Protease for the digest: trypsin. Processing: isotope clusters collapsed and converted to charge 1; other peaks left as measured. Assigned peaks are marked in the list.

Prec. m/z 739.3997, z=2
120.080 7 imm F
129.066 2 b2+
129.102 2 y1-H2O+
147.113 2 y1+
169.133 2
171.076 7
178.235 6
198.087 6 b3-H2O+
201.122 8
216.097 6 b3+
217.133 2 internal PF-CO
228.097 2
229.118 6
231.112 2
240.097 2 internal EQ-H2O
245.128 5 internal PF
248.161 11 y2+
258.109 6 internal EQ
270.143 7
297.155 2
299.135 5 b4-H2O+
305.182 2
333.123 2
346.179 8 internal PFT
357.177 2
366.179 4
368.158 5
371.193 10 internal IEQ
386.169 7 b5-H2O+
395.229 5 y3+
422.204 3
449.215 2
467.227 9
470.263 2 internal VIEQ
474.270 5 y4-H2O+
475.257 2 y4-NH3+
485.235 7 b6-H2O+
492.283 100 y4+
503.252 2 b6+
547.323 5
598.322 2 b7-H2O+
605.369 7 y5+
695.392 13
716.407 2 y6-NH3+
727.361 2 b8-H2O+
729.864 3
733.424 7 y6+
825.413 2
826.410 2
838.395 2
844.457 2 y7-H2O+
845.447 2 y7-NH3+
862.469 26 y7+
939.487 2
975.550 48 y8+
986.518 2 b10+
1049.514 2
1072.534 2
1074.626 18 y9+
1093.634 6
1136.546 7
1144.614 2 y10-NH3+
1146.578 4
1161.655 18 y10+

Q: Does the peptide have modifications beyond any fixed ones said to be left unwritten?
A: No reportable modification.

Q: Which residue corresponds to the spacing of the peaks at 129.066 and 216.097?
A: Difference 87.031, in line with serine (S) (residue mass 87.032).

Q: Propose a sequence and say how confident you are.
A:
1. AGSTSVIEQIPFTK (99%)

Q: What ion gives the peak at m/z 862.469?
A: That peak, m/z 862.469, is y7+: the last 7 residues (EQIPFTK), charge 1+.